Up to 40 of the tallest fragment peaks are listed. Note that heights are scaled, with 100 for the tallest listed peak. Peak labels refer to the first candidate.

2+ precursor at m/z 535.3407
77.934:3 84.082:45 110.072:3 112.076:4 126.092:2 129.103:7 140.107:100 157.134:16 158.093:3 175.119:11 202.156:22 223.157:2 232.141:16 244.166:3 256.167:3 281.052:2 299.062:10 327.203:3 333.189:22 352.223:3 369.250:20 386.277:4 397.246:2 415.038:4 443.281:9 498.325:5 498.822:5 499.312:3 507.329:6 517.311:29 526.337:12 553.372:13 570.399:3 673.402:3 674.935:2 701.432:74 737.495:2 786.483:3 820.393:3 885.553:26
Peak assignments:
* 175.12 = y1
* 701.43 = y6
* 885.55 = y7
* 443.28 = y7++
* 369.25 = b3
* 158.09 = y1-NH3
* 352.22 = b3-NH3
* 157.13 = a2
* 526.34 = prec-H2O++
ID: LAK(+56.03)LVSQVR 40%
Neutral mass: 1068.667 Da

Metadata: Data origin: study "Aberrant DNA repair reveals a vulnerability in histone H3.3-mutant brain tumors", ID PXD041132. Species sampled: Homo sapiens. Sample conditions: strain: U2OS; material: cells (histone gel bands from total extract). The proteins were cleaved with trypsin. Measured on Q Exactive HF (HCD).